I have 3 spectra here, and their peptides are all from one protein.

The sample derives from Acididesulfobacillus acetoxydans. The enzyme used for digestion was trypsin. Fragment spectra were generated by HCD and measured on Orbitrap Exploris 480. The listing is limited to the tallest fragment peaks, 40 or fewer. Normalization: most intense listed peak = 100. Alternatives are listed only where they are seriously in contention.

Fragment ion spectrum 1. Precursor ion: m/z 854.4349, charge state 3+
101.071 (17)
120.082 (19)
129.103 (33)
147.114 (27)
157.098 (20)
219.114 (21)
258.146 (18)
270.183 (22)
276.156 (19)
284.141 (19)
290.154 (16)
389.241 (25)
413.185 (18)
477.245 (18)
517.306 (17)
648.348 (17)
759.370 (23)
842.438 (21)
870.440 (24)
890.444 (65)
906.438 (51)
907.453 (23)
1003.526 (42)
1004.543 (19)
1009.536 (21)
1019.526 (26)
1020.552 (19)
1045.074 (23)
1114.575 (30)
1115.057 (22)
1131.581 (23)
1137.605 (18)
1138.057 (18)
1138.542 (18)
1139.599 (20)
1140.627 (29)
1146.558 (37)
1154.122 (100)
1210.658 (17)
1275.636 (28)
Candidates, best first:
1. VGLPWEKDTLM[Oxidation]GSQINQMQLEK	0.99
Interpreted peaks: y7 (890.444), y8 (1003.526), y19(2+) (1146.558), a2 (129.103), y9-NH3 (1114.575), y11 (1275.636), y1 (147.114), y3 (389.241), y6-NH3 (759.370), y9 (1131.581), b3 (270.183), b10 (1139.599), b2 (157.098), internal-PW (284.141), y2 (276.156), internal-PWE (413.185), y2-H2O (258.146), y19-NH3(2+) (1138.057), immonium Q (101.071), y4 (517.306), y5 (648.348)

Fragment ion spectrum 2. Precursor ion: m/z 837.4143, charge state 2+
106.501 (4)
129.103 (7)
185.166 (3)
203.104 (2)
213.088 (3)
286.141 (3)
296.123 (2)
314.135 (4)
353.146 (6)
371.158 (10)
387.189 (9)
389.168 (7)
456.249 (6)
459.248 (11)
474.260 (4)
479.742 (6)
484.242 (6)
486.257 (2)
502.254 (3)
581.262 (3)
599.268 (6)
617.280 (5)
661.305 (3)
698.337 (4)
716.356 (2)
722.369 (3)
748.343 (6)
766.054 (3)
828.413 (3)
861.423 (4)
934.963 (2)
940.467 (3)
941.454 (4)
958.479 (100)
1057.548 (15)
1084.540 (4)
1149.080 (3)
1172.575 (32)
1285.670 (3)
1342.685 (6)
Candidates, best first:
1. ETTGIDVPLSSDHFR	0.99
Interpreted peaks: y8 (958.479), y10 (1172.575), y9 (1057.548), y3 (459.248), b4-H2O (371.158), internal-TGID (387.189), b4 (389.168), b5-H2O (484.242), y8(2+) (479.742), y6 (748.343), y12 (1342.685), b6-H2O (599.268), b6 (617.280), b3-H2O (314.135), a5 (474.260), y7 (861.423), y8-NH3 (941.454), b7-H2O (698.337), internal-GID (286.141), y5 (661.305), y8-H2O (940.467), b5 (502.254), y11 (1285.670), y13(2+) (722.369), parent-H2O(2+) (828.413), b2-H2O (213.088), b7 (716.356), a2 (203.104)

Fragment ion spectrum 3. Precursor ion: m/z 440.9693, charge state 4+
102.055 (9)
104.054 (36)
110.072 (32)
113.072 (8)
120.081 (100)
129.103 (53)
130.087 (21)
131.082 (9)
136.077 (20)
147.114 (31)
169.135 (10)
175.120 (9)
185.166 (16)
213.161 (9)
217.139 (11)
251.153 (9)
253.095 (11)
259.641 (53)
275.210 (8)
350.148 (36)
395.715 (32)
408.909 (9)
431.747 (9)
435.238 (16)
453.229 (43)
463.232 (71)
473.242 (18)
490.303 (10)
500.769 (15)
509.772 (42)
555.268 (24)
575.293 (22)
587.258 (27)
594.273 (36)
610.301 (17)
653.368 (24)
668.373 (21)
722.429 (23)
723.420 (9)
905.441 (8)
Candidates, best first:
1. ETHLMMLDHYSQKK	0.99
Interpreted peaks: b4-H2O (463.232), y1-H2O (129.103), y7(2+) (453.229), y8(2+) (509.772), b3-H2O (350.148), immonium M (104.054), b5-H2O (594.273), immonium H (110.072), y6(2+) (395.715), y1 (147.114), y5 (653.368), y9(2+) (575.293), y1-NH3 (130.087), immonium Y (136.077), y8-H2O(2+) (500.769), internal-DH (253.095), y4 (490.303), internal-HL (251.153), a1 (102.055), y2 (275.210), y7 (905.441)

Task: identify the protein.
Aldehyde dehydrogenase B (DEACI_0771, A0A8S0WW96).

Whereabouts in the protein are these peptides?
ETTGIDVPLSSDHFR (102-116), VGLPWEKDTLMGSQINQMQLEK (315-336), ETHLMMLDHYSQKK (464-477).

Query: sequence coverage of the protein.
51 of the 491 residues, or 10%.